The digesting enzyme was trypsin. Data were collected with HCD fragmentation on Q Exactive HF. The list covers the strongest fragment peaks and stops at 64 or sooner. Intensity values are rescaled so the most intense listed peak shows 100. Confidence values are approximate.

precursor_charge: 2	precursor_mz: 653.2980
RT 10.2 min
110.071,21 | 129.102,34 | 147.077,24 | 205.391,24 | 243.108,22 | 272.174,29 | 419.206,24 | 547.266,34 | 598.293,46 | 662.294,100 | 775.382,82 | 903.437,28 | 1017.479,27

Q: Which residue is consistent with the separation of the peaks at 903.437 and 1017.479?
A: Gap of 114.042 observed, consistent with residue mass 114.043 for asparagine (N).

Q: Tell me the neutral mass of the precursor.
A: 1304.581 Da. Working: subtract the proton mass 1.00728 from the m/z, then multiply by 2.

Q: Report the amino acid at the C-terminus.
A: It is arginine (R).

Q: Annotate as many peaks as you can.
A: 662.294 is y5 | 775.382 is y6 | 598.293 is y5-CH4SO | 547.266 is y4 | 272.174 is y2 | 903.437 is y7 | 1017.479 is y8 | 419.206 is y3 | 147.077 is a2 | 243.108 is internal NQ

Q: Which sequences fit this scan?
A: SSNNQLDQM[+15.9949]PR [99%]

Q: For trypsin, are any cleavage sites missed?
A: Missed cleavages: none.

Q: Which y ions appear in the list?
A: y2, y3, y4, y5, y6, y7 and y8.